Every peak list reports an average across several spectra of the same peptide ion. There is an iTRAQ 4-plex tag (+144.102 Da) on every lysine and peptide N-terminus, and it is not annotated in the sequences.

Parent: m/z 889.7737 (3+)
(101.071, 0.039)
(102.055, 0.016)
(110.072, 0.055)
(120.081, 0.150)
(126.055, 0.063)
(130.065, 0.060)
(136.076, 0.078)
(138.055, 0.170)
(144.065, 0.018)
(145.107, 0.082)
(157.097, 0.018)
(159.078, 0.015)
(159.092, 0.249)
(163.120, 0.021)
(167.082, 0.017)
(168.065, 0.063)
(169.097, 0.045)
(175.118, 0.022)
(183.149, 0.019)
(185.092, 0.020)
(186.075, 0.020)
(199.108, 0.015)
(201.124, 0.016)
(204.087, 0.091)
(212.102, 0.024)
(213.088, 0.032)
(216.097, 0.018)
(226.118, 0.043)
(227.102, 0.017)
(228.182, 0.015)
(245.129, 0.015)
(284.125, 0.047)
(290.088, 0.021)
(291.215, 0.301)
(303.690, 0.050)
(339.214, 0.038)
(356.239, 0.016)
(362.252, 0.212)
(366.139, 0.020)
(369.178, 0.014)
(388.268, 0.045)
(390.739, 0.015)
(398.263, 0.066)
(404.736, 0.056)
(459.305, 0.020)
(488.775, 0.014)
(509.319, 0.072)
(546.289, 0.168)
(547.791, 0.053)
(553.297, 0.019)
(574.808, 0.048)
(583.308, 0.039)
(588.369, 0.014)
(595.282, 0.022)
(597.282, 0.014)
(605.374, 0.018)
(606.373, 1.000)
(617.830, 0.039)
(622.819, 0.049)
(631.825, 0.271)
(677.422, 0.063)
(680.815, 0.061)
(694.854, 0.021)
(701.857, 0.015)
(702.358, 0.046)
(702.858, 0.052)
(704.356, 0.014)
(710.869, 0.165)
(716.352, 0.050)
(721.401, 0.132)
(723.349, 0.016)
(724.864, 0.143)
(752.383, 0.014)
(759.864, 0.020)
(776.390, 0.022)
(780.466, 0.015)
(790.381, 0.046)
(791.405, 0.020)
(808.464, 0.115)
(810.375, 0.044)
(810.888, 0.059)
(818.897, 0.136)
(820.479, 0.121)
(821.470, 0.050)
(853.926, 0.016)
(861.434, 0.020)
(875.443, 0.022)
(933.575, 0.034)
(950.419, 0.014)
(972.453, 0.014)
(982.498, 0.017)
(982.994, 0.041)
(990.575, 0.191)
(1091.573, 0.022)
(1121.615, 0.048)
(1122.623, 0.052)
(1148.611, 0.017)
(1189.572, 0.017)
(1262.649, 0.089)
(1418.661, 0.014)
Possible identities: {"PRPLS(ph)MPADGNWMGIVDPFAK": 0.99}
PTMs: phosphorylation on S5
Chemical formula: C112[13C]6H184N29[15N]2O33PS2
Monoisotopic mass: 2666.2994 Da
Matched intensity: 65%
Organism: Mus musculus
Residues the ladder does not order: P1-R2, P3-D9, G10-N11, G14-V16
Fragment ions: 120.081 is F immonium; 145.107 is intact tag; 159.092 is W immonium; 169.097 is internal-PA; 185.092 is internal-DP-CO; 213.088 is internal-DP; 245.129 is internal-PF; 284.125 is internal-PAD; 291.215 is y1+; 303.690 is y4++; 339.214 is b5-H3PO4++; 362.252 is y2+; 398.263 is b2+; 404.736 is b6-H3PO4++; 488.775 is b8-H3PO4++; 509.319 is y3+; 546.289 is b9-H3PO4++; 574.808 is b10-H3PO4++; 588.369 is y4-H2O+; 595.282 is b9++; 606.373 is y4+; 631.825 is b11-H3PO4++; 677.422 is b5-H3PO4+; 680.815 is b11++; 702.858 is y11-NH3++; 721.401 is y5+; 724.864 is b12-H3PO4++; 790.381 is b13-H3PO4++; 808.464 is b6-H3PO4+; 818.897 is b14-H3PO4++; 875.443 is b15-H3PO4++; 990.575 is y8+; 1091.573 is b9-H3PO4+; 1121.615 is y9+; 1122.623 is y9+ 13C; 1148.611 is b10-H3PO4+; 1262.649 is b11-H3PO4+

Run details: organism=Mus musculus. The peptide ions were fragmented by HCD.